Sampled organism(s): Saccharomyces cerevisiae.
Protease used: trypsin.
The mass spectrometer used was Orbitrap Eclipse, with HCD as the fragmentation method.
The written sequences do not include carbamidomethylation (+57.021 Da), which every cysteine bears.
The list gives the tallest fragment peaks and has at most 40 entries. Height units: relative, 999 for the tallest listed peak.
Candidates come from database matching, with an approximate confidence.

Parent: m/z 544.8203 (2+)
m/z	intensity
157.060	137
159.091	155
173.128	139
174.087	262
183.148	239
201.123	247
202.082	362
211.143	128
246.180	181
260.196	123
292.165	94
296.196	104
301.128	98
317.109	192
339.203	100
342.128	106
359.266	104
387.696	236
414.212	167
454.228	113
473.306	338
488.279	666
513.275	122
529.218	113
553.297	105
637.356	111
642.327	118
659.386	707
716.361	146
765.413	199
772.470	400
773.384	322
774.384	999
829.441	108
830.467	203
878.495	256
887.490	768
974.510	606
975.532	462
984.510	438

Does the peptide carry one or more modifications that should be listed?
Nope.

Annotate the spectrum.
* 488.279 = y8^2+
* 878.495 = y7
* 183.148 = a2
* 765.413 = y6
* 716.361 = internal PLQDVY
* 211.143 = b2
* 260.196 = y2
* 454.228 = internal PLQD
* 637.356 = y5
* 829.441 = b7
* 553.297 = internal PLQDV
* 339.203 = internal PLQ

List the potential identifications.
LPLQDVYKI
Estimated probability: 0.99